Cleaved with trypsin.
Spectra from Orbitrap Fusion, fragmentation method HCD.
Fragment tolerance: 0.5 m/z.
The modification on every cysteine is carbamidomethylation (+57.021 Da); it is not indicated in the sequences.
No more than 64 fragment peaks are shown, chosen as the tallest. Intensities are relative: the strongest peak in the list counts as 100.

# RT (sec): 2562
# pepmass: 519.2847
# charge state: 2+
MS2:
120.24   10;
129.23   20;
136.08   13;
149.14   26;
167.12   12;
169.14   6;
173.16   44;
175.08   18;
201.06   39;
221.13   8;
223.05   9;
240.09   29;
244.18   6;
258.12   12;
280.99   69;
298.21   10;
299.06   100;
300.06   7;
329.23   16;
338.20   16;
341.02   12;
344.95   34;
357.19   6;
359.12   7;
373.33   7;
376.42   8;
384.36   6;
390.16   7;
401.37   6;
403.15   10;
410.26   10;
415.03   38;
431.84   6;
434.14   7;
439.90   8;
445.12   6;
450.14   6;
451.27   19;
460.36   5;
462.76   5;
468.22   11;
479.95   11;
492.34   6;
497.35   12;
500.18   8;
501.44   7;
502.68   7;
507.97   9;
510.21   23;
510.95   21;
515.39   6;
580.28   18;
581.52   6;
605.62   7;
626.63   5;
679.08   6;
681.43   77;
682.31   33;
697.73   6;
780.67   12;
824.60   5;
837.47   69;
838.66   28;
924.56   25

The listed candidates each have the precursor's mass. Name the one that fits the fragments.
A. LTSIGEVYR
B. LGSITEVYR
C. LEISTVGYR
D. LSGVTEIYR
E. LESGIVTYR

Selected: D, LSGVTEIYR. b and y ion matches: 5 for A, 7 for B, 6 for C, 13 for D and 5 for E.

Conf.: secure
Peak labels: 136.08 (imm Y), 173.16 (a2), 175.08 (y1), 201.06 (b2), 240.09 (b3-H2O), 258.12 (b3), 329.23 (a4), 338.20 (y2), 357.19 (b4), 451.27 (y3), 462.76 (y8 2+), 510.21 (prec-H2O 2+), 580.28 (y4), 681.43 (y5), 682.31 (y5 13C), 837.47 (y7), 838.66 (y7 13C), 924.56 (y8)